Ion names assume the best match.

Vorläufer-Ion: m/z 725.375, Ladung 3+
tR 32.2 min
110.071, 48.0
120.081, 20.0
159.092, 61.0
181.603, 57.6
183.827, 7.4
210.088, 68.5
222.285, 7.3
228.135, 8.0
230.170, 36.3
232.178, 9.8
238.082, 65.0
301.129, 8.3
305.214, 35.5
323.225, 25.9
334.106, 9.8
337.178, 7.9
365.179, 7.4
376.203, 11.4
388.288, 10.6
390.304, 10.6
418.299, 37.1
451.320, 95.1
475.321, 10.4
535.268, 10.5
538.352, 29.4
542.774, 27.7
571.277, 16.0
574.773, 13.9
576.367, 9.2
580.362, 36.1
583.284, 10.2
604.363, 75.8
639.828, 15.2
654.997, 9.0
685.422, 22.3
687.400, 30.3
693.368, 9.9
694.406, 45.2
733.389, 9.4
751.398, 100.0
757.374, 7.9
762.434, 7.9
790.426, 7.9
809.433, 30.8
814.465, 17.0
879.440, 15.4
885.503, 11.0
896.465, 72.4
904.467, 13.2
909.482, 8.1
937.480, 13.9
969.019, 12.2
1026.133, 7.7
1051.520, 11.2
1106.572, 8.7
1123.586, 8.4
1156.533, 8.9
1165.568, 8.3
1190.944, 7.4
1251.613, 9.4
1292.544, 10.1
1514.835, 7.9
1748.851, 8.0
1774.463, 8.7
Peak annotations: {"y1 +K[TMTpro]": 451.32, "y2 +E": 580.36, "y3 +N": 694.41, "y4 +D": 809.43, "y5 +S": 896.47, "y7 +NL": 1123.59, "b1 +[TMTpro]-L": 418.30, "b2 +G": 475.32, "b3 +E": 604.36, "b4 +M[Oxidation]": 751.40, "b5 +W": 937.48, "b6 +N": 1051.52, "b7 +N": 1165.57, "y5-NH3": 879.44, "y7-NH3": 1106.57, "b4-CH4SO": 687.40, "b4-H2O": 733.39, "a1": 390.30, "a3": 576.37, "a5": 909.48, "internal-NL": 228.14, "internal-WN": 301.13, "internal-GEM[Oxidation]": 334.11, "imm W": 159.09, "whole tag": 305.21}
Candidate: [TMTpro]-LGEM[Oxidation]WNNLSDNEK[TMTpro]
Certainty: almost certain, 99%
Calculated mass: 2173.0971 Da
Intensity explained: 52%
Cleavages seen: 12 of 12
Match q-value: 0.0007
Neutral mass: 2173.103 Da
Order not fixed by the main ion series: none

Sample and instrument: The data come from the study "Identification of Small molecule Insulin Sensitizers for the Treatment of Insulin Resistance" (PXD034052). Species sampled: Mus musculus. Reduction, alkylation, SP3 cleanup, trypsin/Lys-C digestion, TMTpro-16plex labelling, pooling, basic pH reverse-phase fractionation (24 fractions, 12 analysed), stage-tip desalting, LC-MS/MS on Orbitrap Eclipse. Sample conditions: multiplex: pooled TMTpro-16plex channels of mixed experimental conditions. The protease here was trypsin. The peptide ions were fragmented by HCD; the mass spectrometer was Orbitrap Eclipse.